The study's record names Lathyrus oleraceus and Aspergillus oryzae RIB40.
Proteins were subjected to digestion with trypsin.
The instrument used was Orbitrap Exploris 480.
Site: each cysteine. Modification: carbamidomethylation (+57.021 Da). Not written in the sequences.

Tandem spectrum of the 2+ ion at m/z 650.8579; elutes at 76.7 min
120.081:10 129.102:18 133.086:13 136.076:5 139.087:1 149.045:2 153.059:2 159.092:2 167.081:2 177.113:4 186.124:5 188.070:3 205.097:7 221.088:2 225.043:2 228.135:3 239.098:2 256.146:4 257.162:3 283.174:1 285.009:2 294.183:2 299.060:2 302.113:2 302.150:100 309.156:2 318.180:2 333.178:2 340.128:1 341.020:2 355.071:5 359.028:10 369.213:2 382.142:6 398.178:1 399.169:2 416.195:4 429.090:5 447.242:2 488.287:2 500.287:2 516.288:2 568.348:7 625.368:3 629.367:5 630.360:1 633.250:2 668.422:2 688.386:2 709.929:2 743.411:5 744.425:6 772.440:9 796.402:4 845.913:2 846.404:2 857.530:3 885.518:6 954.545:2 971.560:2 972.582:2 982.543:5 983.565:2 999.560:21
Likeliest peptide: AGKPTLGFLNPW
Certainty: 99%
Mods: none
Matched intensity: 59%
Bonds covered: 7 of 11
Protein match: tripeptidyl-peptidase II (AO090011000235, Q2U0Z5)
Protein positions: 521-532
Peptide ends: one end was not made by the enzyme
Order not shown by the fragments: A1-K3, P4-L6
Identified fragments: 120.081 -> Imm-F, 159.092 -> Imm-W, 186.124 -> internal-GK, 205.097 -> y1, 228.135 -> internal-LN, 257.162 -> b3, 283.174 -> internal-GKP, 302.150 -> y2, 318.180 -> internal-LGF, 369.213 -> internal-PTLG, 399.169 -> y3-NH3, 416.195 -> y3, 500.287 -> b10++, 568.348 -> b6, 625.368 -> b7, 629.367 -> internal-PTLGFL, 772.440 -> b8, 857.530 -> a9, 885.518 -> b9, 982.543 -> b10-NH3, 999.560 -> b10